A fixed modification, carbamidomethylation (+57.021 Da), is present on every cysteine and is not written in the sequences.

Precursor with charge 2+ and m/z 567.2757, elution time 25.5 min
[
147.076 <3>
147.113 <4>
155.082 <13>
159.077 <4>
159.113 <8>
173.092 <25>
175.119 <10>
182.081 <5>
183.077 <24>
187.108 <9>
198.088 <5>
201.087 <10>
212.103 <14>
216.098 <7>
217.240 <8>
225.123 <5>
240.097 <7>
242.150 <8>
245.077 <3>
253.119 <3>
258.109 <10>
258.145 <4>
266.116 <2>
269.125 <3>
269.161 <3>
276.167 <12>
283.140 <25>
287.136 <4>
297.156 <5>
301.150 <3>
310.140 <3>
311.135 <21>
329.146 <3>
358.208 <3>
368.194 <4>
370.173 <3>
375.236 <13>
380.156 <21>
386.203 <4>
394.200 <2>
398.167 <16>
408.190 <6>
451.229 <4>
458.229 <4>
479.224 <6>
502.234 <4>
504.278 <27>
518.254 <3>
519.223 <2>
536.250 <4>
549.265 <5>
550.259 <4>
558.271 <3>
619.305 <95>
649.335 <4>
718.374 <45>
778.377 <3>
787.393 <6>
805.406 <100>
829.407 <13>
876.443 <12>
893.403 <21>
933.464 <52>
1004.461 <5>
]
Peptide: EAGASVDEVTR 99%
PTMs: none
Elemental formula: C45H76N14O20
Precursor mass error: +0.7 ppm
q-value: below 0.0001
From protein: Methionine aminopeptidase 2 (METAP2, Q3ZC89)
Protein positions: 58-68
Measured neutral mass: 1132.537 Da
Order not shown by the fragments: E1-A2
Marked peaks:
175.12: y1
276.17: y2
375.24: y3
504.28: y4
619.31: y5
718.37: y6
805.41: y7
876.44: y8
933.46: y9
201.09: b2
258.11: b3
329.15: b4
358.21: y3-NH3
301.15: y5-H2O 2+
787.39: y7-H2O
394.20: y7-H2O 2+
458.23: y9-H2O 2+
183.08: b2-H2O
240.10: b3-H2O
311.14: b4-H2O
398.17: b5-H2O
173.09: a2
558.27: precursor-H2O 2+
159.08: internal AS
159.11: internal SV-CO
187.11: internal SV
198.09: internal GAS-H2O
216.10: internal GAS
245.08: internal DE
258.15: internal ASV
287.14: internal AGAS

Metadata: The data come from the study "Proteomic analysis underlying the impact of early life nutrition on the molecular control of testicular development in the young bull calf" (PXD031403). The sample was obtained from Bos taurus. The peptides result from digestion with trypsin. The instrument in this experiment was Q Exactive; ions were fragmented by HCD.